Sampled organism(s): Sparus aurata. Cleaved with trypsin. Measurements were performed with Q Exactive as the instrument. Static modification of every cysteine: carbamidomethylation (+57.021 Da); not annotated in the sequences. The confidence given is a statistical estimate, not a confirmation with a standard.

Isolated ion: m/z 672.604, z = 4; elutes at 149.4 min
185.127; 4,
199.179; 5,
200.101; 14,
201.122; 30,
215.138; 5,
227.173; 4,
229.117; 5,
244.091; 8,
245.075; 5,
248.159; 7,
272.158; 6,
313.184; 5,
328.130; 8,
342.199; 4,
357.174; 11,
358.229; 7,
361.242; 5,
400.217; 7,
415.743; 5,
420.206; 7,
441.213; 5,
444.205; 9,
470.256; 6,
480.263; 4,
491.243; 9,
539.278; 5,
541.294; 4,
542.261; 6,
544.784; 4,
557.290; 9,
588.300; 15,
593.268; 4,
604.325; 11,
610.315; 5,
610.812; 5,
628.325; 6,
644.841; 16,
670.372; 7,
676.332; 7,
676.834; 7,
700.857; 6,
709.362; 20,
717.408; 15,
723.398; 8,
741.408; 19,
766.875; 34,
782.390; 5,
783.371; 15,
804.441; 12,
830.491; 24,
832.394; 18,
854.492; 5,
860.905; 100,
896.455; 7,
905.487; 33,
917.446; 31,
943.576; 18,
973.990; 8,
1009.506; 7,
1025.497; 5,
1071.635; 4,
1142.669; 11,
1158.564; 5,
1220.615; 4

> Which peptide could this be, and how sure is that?
SLQDIIAILGMDELSEEDRLTVAR
Assignment confidence: very high

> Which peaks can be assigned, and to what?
{"358.229": "y6++", "415.743": "y7++", "480.263": "y8++", "544.784": "y9++", "588.300": "y10++", "644.841": "y11++", "709.362": "y12++", "766.875": "y13++", "832.394": "y14++", "860.905": "y15++", "917.446": "y16++", "973.990": "y17++", "1009.506": "y18++", "201.122": "b2", "444.205": "b4", "557.290": "b5", "670.372": "b6", "741.408": "b7", "854.492": "b8", "1158.564": "y10-NH3", "539.278": "b5-H2O", "723.398": "b7-H2O", "185.127": "internal IA", "199.179": "internal II-CO", "215.138": "internal LT", "227.173": "internal II", "229.117": "internal DI", "244.091": "internal QD", "245.075": "internal DE", "272.158": "internal TVA", "342.199": "internal DII", "357.174": "internal LQD", "470.256": "internal LQDI"}

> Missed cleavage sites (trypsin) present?
Number missed: 1, directly after R19.

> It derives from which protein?
ATP synthase subunit beta (ATP5F1B, A0A671YXY2), residues 446 to 469 (not unique: other genes encoding it, 1).